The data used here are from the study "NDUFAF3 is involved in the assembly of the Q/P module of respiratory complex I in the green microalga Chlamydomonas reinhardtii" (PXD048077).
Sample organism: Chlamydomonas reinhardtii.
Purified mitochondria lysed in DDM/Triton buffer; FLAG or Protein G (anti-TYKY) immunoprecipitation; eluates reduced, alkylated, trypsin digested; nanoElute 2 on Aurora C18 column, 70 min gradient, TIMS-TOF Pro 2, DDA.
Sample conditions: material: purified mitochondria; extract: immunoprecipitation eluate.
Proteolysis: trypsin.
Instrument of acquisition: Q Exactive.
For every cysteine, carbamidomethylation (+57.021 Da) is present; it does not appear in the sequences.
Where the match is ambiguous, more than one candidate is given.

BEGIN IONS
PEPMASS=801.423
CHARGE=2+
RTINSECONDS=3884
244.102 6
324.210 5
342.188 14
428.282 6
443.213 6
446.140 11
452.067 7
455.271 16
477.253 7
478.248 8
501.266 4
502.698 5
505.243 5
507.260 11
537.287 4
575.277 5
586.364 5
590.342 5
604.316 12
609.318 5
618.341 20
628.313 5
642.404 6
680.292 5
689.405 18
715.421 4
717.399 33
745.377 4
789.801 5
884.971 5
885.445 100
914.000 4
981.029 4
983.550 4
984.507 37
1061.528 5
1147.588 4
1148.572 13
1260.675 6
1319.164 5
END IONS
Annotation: 885.445 is y8 | 984.507 is y9 | 717.399 is b6 | 618.341 is b5 | 689.405 is a6 | 455.271 is b4 | 342.188 is b3 | 604.316 is int(PMLYV) | 1260.675 is y11 | 590.342 is a5 | 575.277 is y5 | 1147.588 is y10
Call: LPMLYVPNVAAEER
Conf.: good, 90%
Close rivals: none found
Chemical formula: C72H116N18O21S | Monoisotopic mass: 1600.8283 Da | Backbone bonds with an ion: 5 of 13 | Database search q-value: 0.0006 | Protein match: Flagellar radial spoke protein 2 (RSP2, Q6UBQ3) | Location: 247-260 | Order taken from the database: L1-M3, P7-V9, A10-R14